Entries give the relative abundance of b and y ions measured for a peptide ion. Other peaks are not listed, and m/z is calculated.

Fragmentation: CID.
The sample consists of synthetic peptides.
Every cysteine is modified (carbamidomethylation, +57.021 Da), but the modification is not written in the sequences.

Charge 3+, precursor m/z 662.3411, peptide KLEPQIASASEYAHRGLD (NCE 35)
242.186 2 b2
299.159 4 y5++
334.677 2 y6++
355.216 2 b6++
371.229 7 b3
390.734 1 b7++
416.209 6 y7++
434.250 1 b8++
460.251 11 y4
480.730 2 y8++
513.285 1 b10++
524.246 4 y9++
559.765 2 y10++
596.340 6 b5
597.310 19 y5
603.281 10 y11++
638.799 9 y12++
668.347 10 y6
695.341 4 y13++
709.424 5 b6
759.371 2 y14++
763.386 6 b14++
780.461 5 b7
807.897 100 y15++
831.411 15 y7
841.436 6 b15++
867.493 2 b8
869.947 2 b16++
872.418 39 y16++
928.961 71 y17++
938.531 4 b9
960.453 5 y8
1025.563 2 b10
1047.485 7 y9
1118.522 2 y10
1154.605 6 b11
1205.555 4 y11
1276.592 3 y12
1388.706 1 b13
1389.676 2 y13

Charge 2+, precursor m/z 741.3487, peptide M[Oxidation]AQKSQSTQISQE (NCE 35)
276.119 7 y2
345.666 8 b6++
347.138 7 b3
363.151 33 y3
475.233 5 b4
476.235 18 y4
503.735 9 b9++
560.277 16 b10++
562.265 6 b5
568.283 1 y10++
604.294 26 y5
632.312 8 y11++
667.831 54 y12++
690.324 30 b6
705.341 12 y6
777.356 15 b7
792.373 18 y7
878.404 19 b8
920.432 4 y8
1006.462 31 b9
1007.464 24 y9
1119.546 100 b10
1135.559 5 y10
1206.578 24 b11
1263.618 2 y11

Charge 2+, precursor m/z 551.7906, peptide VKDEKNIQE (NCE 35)
228.171 12 b2
236.624 4 b4++
276.119 5 y2
316.174 1 y5++
343.198 11 b3
357.693 5 b6++
389.203 5 y3
414.235 8 b7++
438.209 8 y7++
472.240 33 b4
478.264 100 b8++
502.256 47 y8++
503.246 28 y4
600.335 10 b5
631.341 11 y5
714.378 5 b6
760.384 19 y6
827.462 29 b7
875.411 65 y7
955.521 15 b8
1003.505 3 y8

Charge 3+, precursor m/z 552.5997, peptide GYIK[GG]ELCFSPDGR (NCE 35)
175.119 4 y1
221.092 15 b2
222.614 9 y4++
232.140 5 y2
266.130 7 y5++
288.661 7 b4++
334.176 14 b3
339.664 9 y6++
347.167 3 y3
353.182 1 b5++
409.724 7 b6++
419.679 35 y7++
444.220 65 y4
476.221 25 y8++
489.739 30 b7++
531.252 50 y5
540.743 70 y9++
563.273 3 b8++
576.314 19 b4
606.790 34 b9++
655.316 4 b10++
661.812 100 y10++
678.321 40 y6
705.357 13 b5
712.829 4 b11++
718.354 90 y11++
741.340 5 b12++
799.885 3 y12++
818.441 15 b6
838.351 4 y7
978.471 7 b7
1125.540 3 b8
1212.572 2 b9

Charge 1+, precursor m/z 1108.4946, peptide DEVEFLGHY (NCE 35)
319.140 7 y2
344.145 2 b3
376.162 22 y3
473.188 6 b4
489.246 17 y4
620.256 8 b5
636.314 26 y5
733.340 9 b6
765.357 18 y6
790.362 15 b7
864.425 20 y7
927.421 100 b8
993.468 22 y8

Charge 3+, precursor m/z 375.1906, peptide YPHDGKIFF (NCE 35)
166.086 24 y1
199.595 2 b3++
257.108 5 b4++
261.123 3 b2
313.155 2 y2
349.666 3 b6++
363.695 5 y6++
398.182 5 b3
432.224 4 y7++
479.743 18 b8++
480.751 100 y8++
554.334 11 y4
611.355 2 y5
726.382 2 y6

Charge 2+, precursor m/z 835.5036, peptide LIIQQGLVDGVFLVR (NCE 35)
274.187 8 y2
340.259 4 b3
387.271 16 y3
468.318 9 b4
509.308 5 y9++
534.340 68 y4
596.377 21 b5
601.848 5 y11++
633.408 11 y5
653.398 17 b6
665.878 29 y12++
690.430 43 y6
722.420 48 y13++
766.482 25 b7
778.962 7 y14++
805.457 100 y7
865.551 29 b8
904.525 60 y8
980.578 25 b9
1017.609 21 y9
1037.599 8 b10
1074.631 84 y10
1136.667 46 b11
1202.689 45 y11
1283.736 15 b12
1330.748 18 y12
1396.820 11 b13
1443.832 8 y13
1495.888 20 b14

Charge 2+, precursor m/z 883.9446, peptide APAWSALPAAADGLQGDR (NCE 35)
426.214 2 b4
475.226 1 y4
513.246 2 b5
584.283 4 b6
627.826 2 y13++
645.331 9 y6
697.367 23 b7
760.358 4 y7
764.381 2 y15++
831.396 6 y8
848.426 2 y17++
865.457 3 b9
902.433 4 y9
936.494 3 b10
973.470 8 y10
1007.531 2 b11
1070.522 100 y11
1122.558 4 b12
1183.607 12 y12
1254.644 7 y13
1341.676 9 y14
1592.770 1 b17

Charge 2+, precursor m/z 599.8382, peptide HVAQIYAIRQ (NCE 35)
237.135 38 b2
275.161 4 b5++
303.178 10 y2
308.172 4 b3
416.262 7 y3
436.230 9 b4
481.775 1 y8++
487.299 14 y4
526.804 49 b9++
549.314 15 b5
650.362 24 y5
712.378 5 b6
763.446 13 y6
783.415 5 b7
891.505 14 y7
896.499 10 b8
962.542 100 y8
1052.600 22 b9
1061.610 9 y9

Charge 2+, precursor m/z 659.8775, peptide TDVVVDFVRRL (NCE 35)
217.082 1 b2
288.203 2 y2
316.150 6 b3
345.724 23 y5++
403.238 2 y6++
415.219 5 b4
452.772 2 y7++
502.306 3 y8++
514.287 2 b5
543.373 2 y4
551.840 100 y9++
594.330 7 b10++
609.354 1 y10++
629.314 5 b6
690.441 13 y5
805.468 2 y6
1031.552 3 b9

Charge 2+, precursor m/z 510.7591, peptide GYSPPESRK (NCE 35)
221.092 4 b2
260.148 1 y4++
308.124 13 b3
357.201 100 y6++
390.246 8 y3
400.717 48 y7++
405.177 1 b4
437.706 10 b8++
482.248 13 y8++
502.230 75 b5
519.289 4 y4
616.341 24 y5
631.272 10 b6
713.394 24 y6
718.304 3 b7
800.426 8 y7
874.405 6 b8

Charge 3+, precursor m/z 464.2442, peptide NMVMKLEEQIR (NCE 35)
175.119 22 y1
208.634 2 y3++
246.091 1 b2
273.156 6 y4++
288.203 26 y2
302.651 28 b5++
337.677 13 y5++
345.159 25 b3
359.193 24 b6++
394.219 44 y6++
416.262 41 y3
423.714 57 b7++
458.267 20 y7++
476.200 3 b4
488.236 22 b8++
523.787 20 y8++
545.304 100 y4
552.265 21 b9++
573.321 28 y9++
604.295 26 b5
608.807 7 b10++
638.841 49 y10++
674.347 43 y5
717.379 16 b6
787.431 18 y6
846.421 4 b7